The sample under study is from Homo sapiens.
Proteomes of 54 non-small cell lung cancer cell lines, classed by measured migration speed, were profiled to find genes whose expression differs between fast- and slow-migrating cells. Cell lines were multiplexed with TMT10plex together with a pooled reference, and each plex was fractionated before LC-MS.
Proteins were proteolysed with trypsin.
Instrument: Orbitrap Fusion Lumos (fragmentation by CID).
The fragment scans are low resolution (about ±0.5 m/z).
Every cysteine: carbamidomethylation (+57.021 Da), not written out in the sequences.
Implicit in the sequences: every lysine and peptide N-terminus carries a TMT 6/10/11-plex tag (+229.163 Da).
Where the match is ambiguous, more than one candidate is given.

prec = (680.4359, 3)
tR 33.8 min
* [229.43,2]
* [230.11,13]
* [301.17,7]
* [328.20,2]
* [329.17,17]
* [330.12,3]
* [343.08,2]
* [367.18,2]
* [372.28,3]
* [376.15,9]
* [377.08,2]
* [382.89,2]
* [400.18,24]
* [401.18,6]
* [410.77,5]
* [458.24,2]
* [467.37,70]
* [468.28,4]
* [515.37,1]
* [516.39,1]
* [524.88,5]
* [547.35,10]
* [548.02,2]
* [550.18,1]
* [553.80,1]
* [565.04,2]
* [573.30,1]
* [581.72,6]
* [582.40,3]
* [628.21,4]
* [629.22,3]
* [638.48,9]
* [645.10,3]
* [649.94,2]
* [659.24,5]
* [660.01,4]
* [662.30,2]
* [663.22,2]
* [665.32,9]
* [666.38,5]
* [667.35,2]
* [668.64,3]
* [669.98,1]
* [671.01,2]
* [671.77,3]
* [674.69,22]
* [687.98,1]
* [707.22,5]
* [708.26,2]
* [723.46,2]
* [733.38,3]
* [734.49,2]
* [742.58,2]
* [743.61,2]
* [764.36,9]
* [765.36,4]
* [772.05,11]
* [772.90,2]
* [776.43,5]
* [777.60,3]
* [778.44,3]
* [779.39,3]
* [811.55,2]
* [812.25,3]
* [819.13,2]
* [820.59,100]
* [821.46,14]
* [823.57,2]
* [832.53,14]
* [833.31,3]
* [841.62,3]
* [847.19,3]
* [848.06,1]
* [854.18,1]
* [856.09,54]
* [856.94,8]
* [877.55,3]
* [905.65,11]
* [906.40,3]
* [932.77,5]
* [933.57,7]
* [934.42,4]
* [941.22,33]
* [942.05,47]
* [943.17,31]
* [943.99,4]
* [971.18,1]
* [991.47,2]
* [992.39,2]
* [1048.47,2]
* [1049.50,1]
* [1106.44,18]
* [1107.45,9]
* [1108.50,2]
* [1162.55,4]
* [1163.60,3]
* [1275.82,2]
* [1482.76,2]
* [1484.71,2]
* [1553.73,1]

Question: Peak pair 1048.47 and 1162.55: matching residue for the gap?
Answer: It works out to 114.08, which fits asparagine (N) (residue mass 114.04).

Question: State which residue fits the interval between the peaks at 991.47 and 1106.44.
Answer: That is a gap of 114.97, so it matches aspartate (D) (residue mass 115.03).

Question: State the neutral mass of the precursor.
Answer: 2038.286 Da. Working: subtract the proton mass 1.00728 from the m/z, then multiply by 3.

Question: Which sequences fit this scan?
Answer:
1. VAPPAVLNDISKK (confident)

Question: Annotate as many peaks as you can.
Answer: a1 (301.17); b1 (329.17); a2 (372.28); y1 (376.15); y1 iso1 (377.08); b2 (400.18); b2 iso1 (401.18); y3^2 (410.77); y4^2 (467.37); y5^2 (524.88); y11^3 (547.35); y6^2 (581.72); y7^2 (638.48); b5 (665.32); b5 iso1 (666.38); prec-18^3 (674.69); y9^2 (723.46); y2 (733.38); y2 iso1 (734.49); b6 (764.36); b6 iso1 (765.36); y10^2 (772.05); y11^2 or y3 (820.59); b12^2 (832.53); y12^2 (856.09); b7 (877.55); y4 (933.57); y4 iso1 (934.42); b8 (991.47); y5 (1048.47); y5 iso1 (1049.50); b9 (1106.44); b9 iso1 (1107.45); y6 (1162.55); y6 iso1 (1163.60); y7 (1275.82)

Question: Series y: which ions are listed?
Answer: y1, y2, y3, y4, y5, y6, y7, y9, y10, y11 and y12.

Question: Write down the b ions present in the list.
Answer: b1, b2, b5, b6, b7, b8, b9 and b12.

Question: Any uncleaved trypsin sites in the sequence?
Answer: The enzyme failed to cut after K12, giving a count of 1.

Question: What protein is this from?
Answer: Protein PRRC2C (PRRC2C, Q9Y520), residues 1996 to 2008.